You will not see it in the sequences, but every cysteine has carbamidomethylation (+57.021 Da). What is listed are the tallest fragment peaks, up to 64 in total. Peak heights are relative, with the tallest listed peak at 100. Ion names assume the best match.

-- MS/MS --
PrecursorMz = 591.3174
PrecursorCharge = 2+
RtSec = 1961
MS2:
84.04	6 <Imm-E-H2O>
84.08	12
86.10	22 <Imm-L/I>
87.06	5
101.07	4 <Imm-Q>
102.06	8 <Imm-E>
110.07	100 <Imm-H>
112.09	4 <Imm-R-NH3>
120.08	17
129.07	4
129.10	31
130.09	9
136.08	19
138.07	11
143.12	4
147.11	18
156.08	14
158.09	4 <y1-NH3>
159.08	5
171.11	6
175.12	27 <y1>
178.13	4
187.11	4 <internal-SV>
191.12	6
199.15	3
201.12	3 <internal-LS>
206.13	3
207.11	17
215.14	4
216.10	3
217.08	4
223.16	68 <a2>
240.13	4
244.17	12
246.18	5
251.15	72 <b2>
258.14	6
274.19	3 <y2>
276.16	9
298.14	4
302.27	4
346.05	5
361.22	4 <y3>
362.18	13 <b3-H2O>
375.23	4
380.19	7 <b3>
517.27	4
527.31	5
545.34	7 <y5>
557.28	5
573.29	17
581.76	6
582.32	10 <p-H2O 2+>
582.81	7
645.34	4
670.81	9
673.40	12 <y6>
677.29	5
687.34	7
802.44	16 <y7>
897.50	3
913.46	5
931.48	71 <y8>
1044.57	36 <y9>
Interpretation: HLEEQALSVR - 0.99
PTMs: none | Chemical formula: C50H84N16O17 | Theoretical neutral mass: 1180.6200 Da | Precursor mass error: +0.2 ppm | Share of listed intensity explained: 61% | Species: Ectocarpus siliculosus | Neutral mass: 1180.620 Da | Stretches of unproven order: A6-L7

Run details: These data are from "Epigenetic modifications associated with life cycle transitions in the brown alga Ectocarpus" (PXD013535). Source organism: Ectocarpus siliculosus. Recorded for this sample: strain: Ec32; material: histones from isolated nuclei; extract: acid-extracted histones, SDS-PAGE gel band, protease digest. Enzymatic digestion was performed using trypsin. Acquisition: HCD on Q Exactive HF-X.